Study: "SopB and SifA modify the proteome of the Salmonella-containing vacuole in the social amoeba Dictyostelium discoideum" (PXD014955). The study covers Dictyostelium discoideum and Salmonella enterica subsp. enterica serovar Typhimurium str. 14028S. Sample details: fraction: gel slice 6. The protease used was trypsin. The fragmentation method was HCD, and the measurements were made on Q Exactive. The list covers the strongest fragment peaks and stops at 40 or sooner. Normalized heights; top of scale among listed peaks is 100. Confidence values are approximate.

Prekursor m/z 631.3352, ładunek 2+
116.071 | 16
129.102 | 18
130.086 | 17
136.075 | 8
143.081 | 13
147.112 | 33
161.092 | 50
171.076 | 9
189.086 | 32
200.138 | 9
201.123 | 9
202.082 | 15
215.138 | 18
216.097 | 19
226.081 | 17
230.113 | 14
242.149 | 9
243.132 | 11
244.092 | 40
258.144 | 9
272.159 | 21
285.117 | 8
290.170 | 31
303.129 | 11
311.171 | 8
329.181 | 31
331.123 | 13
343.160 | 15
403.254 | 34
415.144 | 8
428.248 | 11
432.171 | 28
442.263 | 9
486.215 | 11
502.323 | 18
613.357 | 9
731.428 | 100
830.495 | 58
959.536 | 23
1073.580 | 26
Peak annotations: 129.10: y1-18, 130.09: y1-17, 147.11: y1, 161.09: a2, 171.08: b2-18, 189.09: b2, 201.12: int VT, 202.08: int SN, 216.10: int NE-28, 226.08: int NE-18, 230.11: int TQ, 244.09: int NE, 272.16: y2-18, 285.12: b3-18, 290.17: y2, 303.13: b3, 311.17: int VTQ-18, 329.18: int VTQ, 331.12: int SNE, 343.16: int NEV, 403.25: y3, 415.14: b4-17, 428.25: int VTQV, 432.17: b4, 442.26: int TQVI, 502.32: y4, 613.36: y5-17, 731.43: y6, 830.50: y7, 959.54: y8, 1073.58: y9
First choice: TSNEVTQVIE[Methyl]K (probable)
Modifications: methylation on E10 | Elemental formula: C53H92N14O21 | Calculated monoisotopic mass: 1260.6561 Da | Precursor mass error: -0.2 ppm | Explained intensity: 87% | Cleavages seen: 8 of 10 | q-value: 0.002 | Protein match: Proliferation-associated protein A (prlA, Q1ZXG4) | Protein positions: 168-178 | Protein's organism: Dictyostelium discoideum | Observed mass: 1260.656 Da | Residues the ladder does not order: T1-S2, T6-Q7